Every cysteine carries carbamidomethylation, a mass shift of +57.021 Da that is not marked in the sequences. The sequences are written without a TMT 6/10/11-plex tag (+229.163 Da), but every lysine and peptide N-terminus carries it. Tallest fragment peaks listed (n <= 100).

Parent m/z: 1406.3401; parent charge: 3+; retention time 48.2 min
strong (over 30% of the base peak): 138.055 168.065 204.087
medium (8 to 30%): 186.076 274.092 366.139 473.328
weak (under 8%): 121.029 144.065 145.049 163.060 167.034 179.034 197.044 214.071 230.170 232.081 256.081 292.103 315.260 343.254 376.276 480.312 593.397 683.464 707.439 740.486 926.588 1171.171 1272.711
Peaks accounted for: HexNAc fragment 138.055, HexNAc fragment 144.065, HexNAc-2H2O 168.065, HexNAc-H2O 186.076, HexNAc 204.087, tag ion 230.170, a1 315.260, b1 343.254, HexHexNAc 366.139, y1 376.276, y2 473.328, b2 480.312, b3 593.397, y4 683.464, b4 707.439, y5 740.486, y7 926.588, Y0(2+) 1171.171, Y1(2+) 1272.711
Ranked matches:
  LHINHNNLTESVGPLPK plus an N-glycan near 1874 Da; its composition is open, taking the precursor as the M+2 isotope peak | high, 90%
Measured neutral mass: 4215.998 Da

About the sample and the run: Sample species: Homo sapiens. Recorded for this sample: run type: fraction series; material: corneal stroma tissue (surgical lenticule); clinical group: myopia; tmt channels: low myopia (3 pools) and high myopia (3 pools); fraction: fraction 8. Enzyme used for proteolysis: trypsin. For these measurements the instrument was Q Exactive and fragmentation was done by HCD.